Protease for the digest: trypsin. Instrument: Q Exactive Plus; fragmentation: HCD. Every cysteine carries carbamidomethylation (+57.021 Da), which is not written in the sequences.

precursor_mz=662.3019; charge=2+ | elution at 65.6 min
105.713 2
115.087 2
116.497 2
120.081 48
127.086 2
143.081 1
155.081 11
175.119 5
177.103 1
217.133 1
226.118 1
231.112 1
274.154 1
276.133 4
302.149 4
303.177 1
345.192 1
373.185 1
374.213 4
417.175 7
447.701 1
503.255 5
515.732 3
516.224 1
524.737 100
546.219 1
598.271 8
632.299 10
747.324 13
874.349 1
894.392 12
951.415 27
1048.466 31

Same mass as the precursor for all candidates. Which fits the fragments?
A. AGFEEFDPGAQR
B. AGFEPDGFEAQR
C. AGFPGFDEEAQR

The answer is C, AGFPGFDEEAQR. How many b and y ions match? 7 for A, 8 for B and 14 for C.

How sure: almost certain
Peak labels:
120.08 → imm. F
127.09 → PG-CO internal
155.08 → PG internal
175.12 → y1
276.13 → b3
302.15 → GFP internal
303.18 → y2
345.19 → a4
373.19 → b4
374.21 → y3
417.18 → PGFD internal
447.70 → y7^2+
503.26 → y4
515.73 → y9-H2O^2+
516.22 → y9-NH3^2+
524.74 → y9^2+
546.22 → PGFDE internal
598.27 → y10^2+
632.30 → y5
747.32 → y6
894.39 → y7
951.42 → y8
1048.47 → y9